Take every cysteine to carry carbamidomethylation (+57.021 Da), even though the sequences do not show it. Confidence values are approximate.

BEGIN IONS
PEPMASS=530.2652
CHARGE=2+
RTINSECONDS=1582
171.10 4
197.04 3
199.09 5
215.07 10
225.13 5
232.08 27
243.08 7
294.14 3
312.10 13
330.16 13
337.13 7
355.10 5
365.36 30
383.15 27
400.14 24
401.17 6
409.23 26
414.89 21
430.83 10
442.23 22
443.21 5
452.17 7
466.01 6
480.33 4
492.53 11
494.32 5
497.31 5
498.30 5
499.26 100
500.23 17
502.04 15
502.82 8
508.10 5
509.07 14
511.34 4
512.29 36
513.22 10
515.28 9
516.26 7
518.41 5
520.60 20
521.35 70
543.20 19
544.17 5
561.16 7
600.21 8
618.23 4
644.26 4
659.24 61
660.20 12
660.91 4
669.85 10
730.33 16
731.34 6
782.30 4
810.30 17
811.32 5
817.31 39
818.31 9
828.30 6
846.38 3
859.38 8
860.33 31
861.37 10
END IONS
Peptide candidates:
#1 ELSACGPLGR: 0.99
Chemical formula: C43H74N14O15S; Precursor error: -1.9 ppm; Bond coverage: 6 of 9; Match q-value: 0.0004; Precursor neutral mass: 1058.516 Da; Specificity: one end was not made by the enzyme
Assigned peaks:
  499.26 y5
  521.35 parent-18^2+
  659.24 y6
  817.31 y8
  232.08 y2
  383.15 b4-18
  409.23 y8^2+
  442.23 y4
  543.20 b5-18
  500.23 y5 iso1
  810.30 b8-18
  730.33 y7
  312.10 b3-18
  330.16 b3
  660.20 y6 iso1
  215.07 a2 or y2-17
  818.31 y8 iso1
  600.21 b6-18
  243.08 b2
  561.16 b5
  828.30 b8
  731.34 y7 iso1
  401.17 b4
  443.21 y4 iso1
  544.17 b5-18 iso1
  811.32 b8-18 iso1
  225.13 b2-18
  618.23 b6

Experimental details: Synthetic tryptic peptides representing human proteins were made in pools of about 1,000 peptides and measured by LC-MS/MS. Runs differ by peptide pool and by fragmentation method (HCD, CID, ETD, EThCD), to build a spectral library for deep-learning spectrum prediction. Experimental condition: run type: standard; material: synthetic tryptic peptide pool. Note that the data were acquired on Orbitrap Fusion ETD with CID fragmentation. Low-resolution MS/MS; allow 0.5 m/z on fragment masses. No biological sample was used; the peptides were synthesised.